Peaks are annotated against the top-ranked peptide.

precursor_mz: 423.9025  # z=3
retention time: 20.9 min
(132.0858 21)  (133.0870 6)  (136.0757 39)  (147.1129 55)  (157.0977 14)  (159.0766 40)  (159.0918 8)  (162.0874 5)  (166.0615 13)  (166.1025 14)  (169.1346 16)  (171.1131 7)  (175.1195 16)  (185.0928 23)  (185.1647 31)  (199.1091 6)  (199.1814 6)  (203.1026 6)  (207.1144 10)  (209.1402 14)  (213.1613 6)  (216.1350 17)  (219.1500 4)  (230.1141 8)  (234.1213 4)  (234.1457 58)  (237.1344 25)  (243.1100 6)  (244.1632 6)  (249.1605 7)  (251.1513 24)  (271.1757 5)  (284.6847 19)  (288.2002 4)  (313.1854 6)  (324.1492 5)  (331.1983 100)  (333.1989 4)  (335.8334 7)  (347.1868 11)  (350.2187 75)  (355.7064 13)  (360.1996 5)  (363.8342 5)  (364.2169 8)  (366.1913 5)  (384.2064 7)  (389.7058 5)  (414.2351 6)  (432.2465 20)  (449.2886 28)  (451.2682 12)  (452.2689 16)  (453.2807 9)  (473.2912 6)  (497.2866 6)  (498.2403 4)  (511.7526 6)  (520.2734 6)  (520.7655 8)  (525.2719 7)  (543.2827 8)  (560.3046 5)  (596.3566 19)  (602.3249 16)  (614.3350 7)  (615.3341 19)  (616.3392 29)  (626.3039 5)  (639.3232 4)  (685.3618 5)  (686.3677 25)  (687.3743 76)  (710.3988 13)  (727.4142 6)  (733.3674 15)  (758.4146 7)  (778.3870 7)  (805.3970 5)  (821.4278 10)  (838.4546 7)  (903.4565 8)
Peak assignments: y1 +K at 147.11; y2 +S at 234.15; y3 +P at 331.20; y3^2 at 166.10; y4 +T at 432.25; y5 +Q at 560.30; b2 +VI at 213.16; b3 +H at 350.22; b4 +V at 449.29; b5 +F at 596.36; b6 +N at 710.40; b6^2 at 355.71; b7 +Q at 838.45; y2-H2O at 216.14; y3-H2O at 313.19; y3-H2O^2 at 157.10; y4-H2O at 414.24; y5-NH3 at 543.28; y8-NH3 at 903.46; y9-H2O^2 at 520.27; y9-NH3^2 at 520.77; b6-NH3^2 at 347.19; a2 at 185.16; internal TP-CO at 171.11; internal PS at 185.09; internal TP at 199.11; internal HV-CO at 209.14; internal QT at 230.11; internal HV at 237.13; internal NQ at 243.11; internal IH at 251.15; internal HVF at 384.21; internal IHVF at 497.29
Peptide: VIHVFNQTPSK (very strong, 99%)
Monoisotopic mass: 1268.6877 Da
Precursor mass error: -1.6 ppm
Backbone bonds with an ion: 9 of 10
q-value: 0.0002

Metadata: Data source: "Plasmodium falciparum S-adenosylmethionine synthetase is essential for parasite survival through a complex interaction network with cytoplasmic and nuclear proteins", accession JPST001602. Sample details: organism: Plasmodium falciparum; strain: NF54; extract: streptavidin pull-down of biotinylated proteins; method: nanoLC-MS/MS Orbitrap Exploris 480 DDA positive mode. Protein cleavage by trypsin. Fragmentation technique: HCD.